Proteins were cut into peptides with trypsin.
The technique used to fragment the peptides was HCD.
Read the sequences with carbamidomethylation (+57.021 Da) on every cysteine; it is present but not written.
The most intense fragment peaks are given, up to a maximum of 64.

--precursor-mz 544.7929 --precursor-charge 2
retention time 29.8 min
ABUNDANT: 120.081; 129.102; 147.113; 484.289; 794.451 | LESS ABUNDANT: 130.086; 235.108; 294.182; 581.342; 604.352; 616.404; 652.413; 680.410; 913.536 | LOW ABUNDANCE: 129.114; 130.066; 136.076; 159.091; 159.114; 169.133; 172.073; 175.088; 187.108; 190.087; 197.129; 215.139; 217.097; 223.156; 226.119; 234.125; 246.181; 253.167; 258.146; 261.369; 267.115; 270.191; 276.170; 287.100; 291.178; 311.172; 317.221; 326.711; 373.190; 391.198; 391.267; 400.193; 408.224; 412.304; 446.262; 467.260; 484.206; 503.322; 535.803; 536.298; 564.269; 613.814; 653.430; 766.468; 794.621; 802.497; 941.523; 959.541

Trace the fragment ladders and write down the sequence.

The precursor's neutral mass is 1087.571 Da, given m/z 544.7929 and charge 2+.

y series | from C-terminus | start H2O + H+ (19.018):
y1 147.113: +128.095 = K
y2 246.181: +99.068 = V
y3 317.221: +71.040 = A
y5 503.322: +186.101 = possibly S + V (order not shown)
y6 616.404: +113.082 = L/I
y7 802.497: +186.093 = W
Remaining mass between the last y ion and MH+: 286.08 = unidentified residues

From the N-terminus, the b series, with one proton (1.007) as its origin:
b2 172.073: +171.066 = possibly G + N (order not shown)
b3 287.100: +115.027 = D

Putting the steps together: {171.066}DWL{186.101}AVK. This is not a full sequence. Leu and Ile weigh the same, so both are written L.

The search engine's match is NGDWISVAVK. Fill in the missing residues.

171.066: NG, 171.064 by calculation
186.101: SV, 186.100 by calculation
Whole peptide: calculated 1087.566 Da, measured 1087.571.

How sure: confident, 99%
Peak assignments:
y1-H2O	129.102
y1-NH3	130.086
y1	147.113
imm. W	159.091
b2	172.073
y2	246.181
b3	287.100
y3	317.221
y5	503.322
y6	616.404
y7	802.497
Likely interfering peptide: LRVDPVNFK, charge 2, m/z 544.32; its peaks: y2 294.182, y3 408.224, b4 484.289, b5 581.342, y5 604.352, b6 680.410, b7 794.451, b8 941.523